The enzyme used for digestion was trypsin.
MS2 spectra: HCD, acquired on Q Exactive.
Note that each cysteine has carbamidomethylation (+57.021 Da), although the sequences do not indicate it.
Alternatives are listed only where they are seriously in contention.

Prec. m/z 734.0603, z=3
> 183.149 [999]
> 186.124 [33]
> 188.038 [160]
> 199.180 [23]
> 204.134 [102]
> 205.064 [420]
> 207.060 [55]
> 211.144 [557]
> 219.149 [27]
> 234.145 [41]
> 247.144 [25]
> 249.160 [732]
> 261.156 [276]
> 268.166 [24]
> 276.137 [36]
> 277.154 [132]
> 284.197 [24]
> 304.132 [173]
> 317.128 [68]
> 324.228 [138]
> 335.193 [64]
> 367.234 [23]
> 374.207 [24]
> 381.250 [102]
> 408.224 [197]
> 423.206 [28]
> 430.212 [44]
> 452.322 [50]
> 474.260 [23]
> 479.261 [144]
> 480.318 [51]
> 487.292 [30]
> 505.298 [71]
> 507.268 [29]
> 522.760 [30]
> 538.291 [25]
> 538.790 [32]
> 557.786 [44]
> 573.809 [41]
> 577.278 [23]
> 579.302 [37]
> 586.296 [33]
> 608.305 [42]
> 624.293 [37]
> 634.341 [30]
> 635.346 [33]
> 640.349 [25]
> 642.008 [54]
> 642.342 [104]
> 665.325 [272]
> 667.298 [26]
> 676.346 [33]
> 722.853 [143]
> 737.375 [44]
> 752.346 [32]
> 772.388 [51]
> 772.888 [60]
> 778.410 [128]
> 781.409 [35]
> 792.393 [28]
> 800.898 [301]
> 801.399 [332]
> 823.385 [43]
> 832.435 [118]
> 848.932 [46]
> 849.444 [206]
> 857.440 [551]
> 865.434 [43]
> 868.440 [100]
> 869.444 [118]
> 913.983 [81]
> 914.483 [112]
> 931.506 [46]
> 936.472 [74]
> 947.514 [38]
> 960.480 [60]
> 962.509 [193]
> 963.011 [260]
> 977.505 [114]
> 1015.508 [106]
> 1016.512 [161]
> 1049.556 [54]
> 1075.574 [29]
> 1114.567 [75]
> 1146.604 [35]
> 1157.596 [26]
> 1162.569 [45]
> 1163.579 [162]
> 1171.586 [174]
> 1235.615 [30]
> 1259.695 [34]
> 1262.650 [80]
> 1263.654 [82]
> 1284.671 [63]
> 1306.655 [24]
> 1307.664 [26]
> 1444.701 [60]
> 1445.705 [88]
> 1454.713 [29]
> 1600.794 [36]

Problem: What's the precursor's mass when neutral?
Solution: Applying (m/z − 1.00728) × 3 yields 2199.159 Da.

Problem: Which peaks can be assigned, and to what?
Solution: 204.134 (y2+ +GK) | 261.156 (y3+ +G) | 408.224 (y4+ +F) | 479.261 (y5+ +A) | 608.305 (y6+ +E) | 665.325 (y7+ +G) | 778.410 (y8+ +I) | 849.444 (y9+ +A) | 977.505 (y10+ +Q) | 1114.567 (y11+ +H) | 557.786 (y11++) | 1171.586 (y12+ +G) | 586.296 (y12++) | 1284.671 (y13+ +L) | 1444.701 (y14+ +C) | 722.853 (y14++) | 772.388 (y15++ +V) | 1600.794 (y16+ +G) | 800.898 (y16++) | 857.440 (y17++ +L) | 913.983 (y18++ +I) | 962.509 (y19++ +P) | 642.008 (y19+++) | 277.154 (b2+ +YI) | 374.207 (b3+ +P) | 487.292 (b4+ +I) | 186.124 (y2-H2O+) | 960.480 (y10-NH3+) | 848.932 (y17-NH3++) | 249.160 (a2+) | 183.149 (int IP-CO) | 211.144 (int IP) | 284.197 (int ILG) | 317.128 (int GVC) | 324.228 (int IPI) | 381.250 (int PILG) | 430.212 (int LGVC) | 480.318 (int PILGV) | 640.349 (int PILGVC) | 642.342 (y19+++ 13C) | 772.888 (y15++ 13C) | 801.399 (y16++ 13C) | 914.483 (y18++ 13C) | 963.011 (y19++ 13C) | 1445.705 (y14+ 13C)

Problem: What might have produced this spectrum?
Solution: YIPILGVCLGHQAIGEAFGGK
Match probability: 99%
Other possibilities: none
Probably mixed in: GM[Oxidation]VFFSFEGLTSK (2+), giving 205.064 (b2+) | 234.145 (y2+) | 304.132 (b3+) | 335.193 (y3+) | 505.298 (y5+) | 634.341 (y6+) | 781.409 (y7+) | 868.440 (y8+) | 1015.508 (y9+)